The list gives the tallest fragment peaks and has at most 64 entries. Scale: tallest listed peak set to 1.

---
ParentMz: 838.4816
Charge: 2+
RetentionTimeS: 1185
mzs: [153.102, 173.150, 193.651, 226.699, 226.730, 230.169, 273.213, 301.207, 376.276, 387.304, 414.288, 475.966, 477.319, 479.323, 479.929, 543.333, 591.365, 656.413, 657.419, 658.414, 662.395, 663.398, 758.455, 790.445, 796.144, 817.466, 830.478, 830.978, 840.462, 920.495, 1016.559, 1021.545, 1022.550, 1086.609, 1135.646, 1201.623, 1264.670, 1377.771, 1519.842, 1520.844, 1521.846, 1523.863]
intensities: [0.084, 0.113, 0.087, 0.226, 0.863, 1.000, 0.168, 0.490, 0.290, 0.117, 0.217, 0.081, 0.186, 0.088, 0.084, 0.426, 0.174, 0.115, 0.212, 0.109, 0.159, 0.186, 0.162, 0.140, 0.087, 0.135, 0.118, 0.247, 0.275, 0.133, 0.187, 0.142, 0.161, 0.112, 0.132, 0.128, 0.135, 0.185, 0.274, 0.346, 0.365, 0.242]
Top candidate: [+229.1629]-AIELTEQANTK[+229.1629], probability 0.99
Mods: a TMT 6/10/11-plex tag on the N-terminus and a TMT 6/10/11-plex tag on K11; Formula: C67[13C]8H128N16[15N]2O24; Calculated monoisotopic mass: 1674.9558 Da; Error: -4.3 ppm; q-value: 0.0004; Protein match: Small ribosomal subunit protein uS3c (rps3, P56798); Residues: 148-158; Species: Arabidopsis thaliana; Neutral mass: 1674.949 Da; Stretches of unproven order: T5-E6
Peak identities: intact tag at 230.169 | a1 at 273.213 | b1 at 301.207 | y1 at 376.276 | b2 at 414.288 | y2 at 477.319 | b3 at 543.333 | y3 at 591.365 | b4 at 656.413 | y4 at 662.395 | y5 at 790.445

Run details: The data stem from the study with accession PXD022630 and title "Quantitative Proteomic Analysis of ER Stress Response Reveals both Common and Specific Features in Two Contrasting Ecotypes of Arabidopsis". The sample was taken from Arabidopsis thaliana. Conditions of this sample: material: whole seedlings. Proteins were subjected to digestion with trypsin. Acquisition: HCD on Q Exactive.